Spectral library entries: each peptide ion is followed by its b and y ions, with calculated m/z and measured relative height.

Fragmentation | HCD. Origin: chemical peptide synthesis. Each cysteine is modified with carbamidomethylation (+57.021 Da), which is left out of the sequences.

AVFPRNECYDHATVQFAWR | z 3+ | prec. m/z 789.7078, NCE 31
171.113 17 b2
175.119 21 y1
318.181 3 b3
361.198 3 y2
432.235 9 y3
558.291 27 y9++
579.304 15 y4
615.804 6 y10++
685.378 2 b6
695.304 58 b11++
697.336 2 y11++
707.362 37 y5
730.822 41 b12++
777.351 7 y12++
781.346 30 b13++
806.431 33 y6
814.421 10 b7
830.880 6 b14++
894.910 13 b15++
898.894 3 y14++
907.478 100 y7
968.444 3 b16++
974.451 6 b8
978.516 74 y8
1003.963 6 b17++
1025.471 20 y16++
1099.005 11 y17++
1115.574 13 y9
1137.515 7 b9
1230.601 3 y10
1252.542 63 b10

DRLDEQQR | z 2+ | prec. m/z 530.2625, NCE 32
175.119 22 y1
272.135 8 b2
431.236 11 y3
472.749 100 y7++
500.246 20 b4
560.279 11 y4
675.306 11 y5
757.348 10 b6
788.390 15 y6

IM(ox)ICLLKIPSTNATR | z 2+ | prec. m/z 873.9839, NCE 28
175.119 16 y1
261.127 11 b2
276.167 16 y2
374.211 8 b3
534.241 12 b4
647.326 16 b5
687.382 16 y12++
743.924 22 y13++
746.379 100 y7
760.410 21 b6
817.442 20 y14++
859.463 51 y8
888.505 10 b7
987.558 37 y9
1001.589 24 b8
1100.642 24 y10
1213.726 9 y11
1373.757 13 y12

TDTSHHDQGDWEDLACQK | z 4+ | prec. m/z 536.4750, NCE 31
147.113 11 y1
217.082 13 b2
253.623 4 y4++
275.171 10 y2
310.165 7 y5++
435.202 46 y3
461.686 6 b8++
490.197 5 b9++
506.239 100 y4
542.221 3 b5
547.710 71 b10++
619.323 25 y5
640.750 52 b11++
679.279 5 b6
705.271 30 b12++
734.350 47 y6
762.785 99 b13++
794.306 9 b7
922.365 6 b8
1094.413 33 b10

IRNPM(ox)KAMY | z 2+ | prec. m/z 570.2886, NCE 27
182.081 28 y1
270.192 11 b2
313.122 25 y2
378.713 12 b6++
384.159 6 y3
384.235 6 b3
414.231 66 b7++
479.752 100 b8++
512.254 7 y4
628.324 24 b5
756.419 27 b6
827.456 31 b7
870.385 5 y7
958.496 7 b8

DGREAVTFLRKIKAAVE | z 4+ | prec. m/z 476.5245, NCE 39
148.060 51 y1
173.056 1 b2
229.603 2 b4++
247.129 15 y2
265.122 7 b5++
318.166 1 y3
329.157 12 b3
365.180 3 b7++
389.203 1 y4
457.793 2 y8++
458.199 32 b4
505.632 3 b13+++
514.335 22 y9++
517.298 6 y5
529.237 100 b5
529.311 3 b14+++
552.990 5 b15+++
573.307 1 b10++
586.012 2 b16+++
587.869 15 y10++
596.688 1 y16+++
628.305 20 b6
637.354 3 b11++
638.393 25 y11++
687.927 2 y12++
693.896 2 b12++
729.353 2 b7
757.944 4 b13++
793.462 2 b14++
828.981 2 b15++
914.578 1 y8
1027.662 2 y9

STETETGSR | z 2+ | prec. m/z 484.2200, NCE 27
175.119 16 y1
189.087 45 b2
318.130 6 b3
319.172 16 y3
420.220 38 y4
549.263 29 y5
650.310 89 y6
706.289 23 b7
779.353 100 y7

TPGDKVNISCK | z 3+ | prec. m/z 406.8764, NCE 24
147.113 9 y1
199.108 7 b2
307.143 5 y2
394.175 16 y3
424.737 9 y7++
482.250 5 y8++
507.260 8 y4
510.761 99 y9++
559.287 100 y10++
621.302 12 y5
720.371 8 y6

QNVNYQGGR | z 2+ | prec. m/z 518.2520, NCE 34
175.119 38 y1
232.140 6 y2
243.109 24 b2
289.162 46 y3
417.220 29 y4
580.284 54 y5
694.327 100 y6
793.395 65 y7
907.438 9 y8

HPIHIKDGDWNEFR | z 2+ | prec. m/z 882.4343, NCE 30
175.119 29 y1
235.119 79 b2
322.187 22 y2
348.203 31 b3
485.262 15 b4
598.346 12 b5
640.307 8 y10++
708.836 49 y11++
751.352 65 y5
765.378 43 y12++
813.905 100 y13++
841.468 8 b7
923.401 58 y7
1038.427 27 y8
1166.522 73 y9
1279.607 39 y10
1416.666 98 y11
1529.750 24 y12
1626.802 12 y13

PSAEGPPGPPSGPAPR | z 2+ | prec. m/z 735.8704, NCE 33
175.119 5 y1
185.092 19 b2
256.129 21 b3
272.172 16 y2
385.172 26 b4
389.714 8 y8++
418.225 1 y9++
440.262 4 y4
442.193 10 b5
466.751 12 y10++
497.283 7 y5
515.277 100 y11++
539.246 7 b6
543.788 12 y12++
584.315 4 y6
608.309 2 y13++
636.299 1 b7
681.368 9 y7
687.344 2 y15++
693.320 6 b8
778.421 35 y8
790.373 2 b9
835.442 21 y9
932.495 57 y10
1029.548 44 y11
1086.569 50 y12
1199.569 3 b14
1215.612 14 y13
1286.649 8 y14
1373.681 6 y15